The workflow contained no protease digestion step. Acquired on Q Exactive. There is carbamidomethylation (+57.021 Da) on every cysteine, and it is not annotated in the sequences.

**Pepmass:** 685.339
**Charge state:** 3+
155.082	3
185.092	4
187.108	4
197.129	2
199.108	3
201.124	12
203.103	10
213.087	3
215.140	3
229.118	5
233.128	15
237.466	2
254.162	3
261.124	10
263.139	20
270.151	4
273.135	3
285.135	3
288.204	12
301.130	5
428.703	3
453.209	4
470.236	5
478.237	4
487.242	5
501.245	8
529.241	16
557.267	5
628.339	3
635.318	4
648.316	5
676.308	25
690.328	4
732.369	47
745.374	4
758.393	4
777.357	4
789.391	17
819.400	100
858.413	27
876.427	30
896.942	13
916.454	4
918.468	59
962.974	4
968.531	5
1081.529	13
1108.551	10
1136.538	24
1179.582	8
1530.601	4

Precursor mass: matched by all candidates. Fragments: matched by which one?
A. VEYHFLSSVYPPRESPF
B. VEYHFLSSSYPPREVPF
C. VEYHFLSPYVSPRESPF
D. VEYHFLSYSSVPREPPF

C fits best. Matched b and y ions by option: 8 for A, 6 for B, 13 for C and 6 for D.

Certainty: confident
Peaks accounted for:
185.092 internal SP
187.108 internal VS
201.124 a2
229.118 b2
233.128 internal PY-28
254.162 internal PR
261.124 internal PY
263.139 y2
273.135 internal YH-28
285.135 internal HF
301.130 internal YH
470.236 internal SPRE
478.237 b8-18^2+
487.242 b8^2+
501.245 a4
529.241 b4
635.318 y5
648.316 a5
676.308 b5
732.369 y6
789.391 b6
819.400 y7
858.413 b7-18
876.427 b7
918.468 y8
1081.529 y9
1108.551 a9
1136.538 b9